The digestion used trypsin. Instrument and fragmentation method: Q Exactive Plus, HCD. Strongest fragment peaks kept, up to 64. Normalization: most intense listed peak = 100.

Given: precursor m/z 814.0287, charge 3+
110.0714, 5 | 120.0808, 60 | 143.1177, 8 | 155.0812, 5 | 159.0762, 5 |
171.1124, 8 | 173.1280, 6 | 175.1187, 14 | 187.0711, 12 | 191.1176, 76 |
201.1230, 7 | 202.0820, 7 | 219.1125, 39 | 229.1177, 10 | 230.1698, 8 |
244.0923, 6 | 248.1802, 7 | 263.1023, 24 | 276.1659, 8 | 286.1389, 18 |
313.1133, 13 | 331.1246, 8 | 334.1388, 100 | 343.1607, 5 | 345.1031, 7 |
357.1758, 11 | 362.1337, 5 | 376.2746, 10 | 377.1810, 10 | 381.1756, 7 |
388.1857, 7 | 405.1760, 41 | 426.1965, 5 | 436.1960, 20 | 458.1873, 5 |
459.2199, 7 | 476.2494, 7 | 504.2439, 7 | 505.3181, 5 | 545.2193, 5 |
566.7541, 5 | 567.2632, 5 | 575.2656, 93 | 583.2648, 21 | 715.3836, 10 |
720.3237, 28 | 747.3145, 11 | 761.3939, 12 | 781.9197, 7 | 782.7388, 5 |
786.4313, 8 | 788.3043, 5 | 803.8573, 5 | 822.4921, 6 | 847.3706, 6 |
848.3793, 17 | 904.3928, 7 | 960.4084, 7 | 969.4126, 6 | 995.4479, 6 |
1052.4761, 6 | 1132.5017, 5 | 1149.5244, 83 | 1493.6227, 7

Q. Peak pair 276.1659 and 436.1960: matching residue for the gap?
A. The interval measures 160.0301 and matches cysteine (C) with carbamidomethylation, residue mass 160.0306.

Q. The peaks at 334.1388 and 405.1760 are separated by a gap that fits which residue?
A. The residue matching the gap of 71.0372 is alanine (A), residue mass 71.0371.

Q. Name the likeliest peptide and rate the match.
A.
#1 AFDAVENSIDNDPGFQHFC(cam)TR (prob. 99%)

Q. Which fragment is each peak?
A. 110.0714 (imm. H), 120.0808 (imm. F), 143.1177 (internal-AV-CO), 155.0812 (internal-PG), 159.0762 (internal-DA-CO), 171.1124 (internal-AV), 173.1280 (internal-SI-CO), 175.1187 (y1), 187.0711 (internal-DA), 191.1176 (a2), 201.1230 (internal-SI), 202.0820 (internal-NS), 219.1125 (b2), 229.1177 (internal-VE), 244.0923 (internal-EN), 263.1023 (internal-FD), 276.1659 (y2), 286.1389 (internal-DAV), 313.1133 (internal-ENS-H2O), 331.1246 (internal-ENS), 334.1388 (b3), 343.1607 (internal-VEN), 345.1031 (internal-DND), 377.1810 (a4), 405.1760 (b4), 436.1960 (y3), 458.1873 (internal-IDND), 476.2494 (a5), 504.2439 (b5), 566.7541 (y9-NH3++), 567.2632 (internal-PGFQH), 575.2656 (y9++), 583.2648 (y4), 720.3237 (y5), 747.3145 (y12++), 803.8573 (y13++), 847.3706 (y14++), 848.3793 (y6), 904.3928 (y15++), 960.4084 (y16-NH3++), 995.4479 (y7), 1052.4761 (y8), 1132.5017 (y9-NH3), 1149.5244 (y9), 1493.6227 (y12)

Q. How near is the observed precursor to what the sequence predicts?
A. The computed m/z is 814.0256; the error is therefore +3.8 ppm.

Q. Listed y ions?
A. y1, y2, y3, y4, y5, y6, y7, y8, y9, y12, y13, y14 and y15.